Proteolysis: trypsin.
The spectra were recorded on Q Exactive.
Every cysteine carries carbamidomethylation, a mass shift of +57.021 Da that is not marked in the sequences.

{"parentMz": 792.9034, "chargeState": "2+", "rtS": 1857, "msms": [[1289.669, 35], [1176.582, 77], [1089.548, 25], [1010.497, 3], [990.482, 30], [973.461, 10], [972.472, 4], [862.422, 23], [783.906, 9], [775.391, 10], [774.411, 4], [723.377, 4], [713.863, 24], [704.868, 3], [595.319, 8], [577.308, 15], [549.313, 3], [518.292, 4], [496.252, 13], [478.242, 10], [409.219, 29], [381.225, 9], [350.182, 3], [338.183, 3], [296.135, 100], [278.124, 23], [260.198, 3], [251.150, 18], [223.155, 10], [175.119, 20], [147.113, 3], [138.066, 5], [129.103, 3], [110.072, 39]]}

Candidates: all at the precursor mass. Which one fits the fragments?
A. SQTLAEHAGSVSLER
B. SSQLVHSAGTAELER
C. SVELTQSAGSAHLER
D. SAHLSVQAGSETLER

It is D, SAHLSVQAGSETLER. Counting the matched b and y ions gives 2 for A, 2 for B, 1 for C and 13 for D.

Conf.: high
Assigned peaks: 110.072 (H immonium), 175.119 (y1+), 223.155 (internal-HL-CO), 251.150 (internal-HL), 278.124 (b3-H2O+), 296.135 (b3+), 338.183 (internal-HLS), 381.225 (a4+), 409.219 (b4+), 478.242 (b5-H2O+), 496.252 (b5+), 518.292 (y4+), 577.308 (b6-H2O+), 595.319 (b6+), 704.868 (y13-H2O++), 713.863 (y13++), 723.377 (b7+), 783.906 (precursor-H2O++), 862.422 (y8+), 972.472 (y9-H2O+), 973.461 (y9-NH3+), 990.482 (y9+), 1089.548 (y10+), 1176.582 (y11+), 1289.669 (y12+)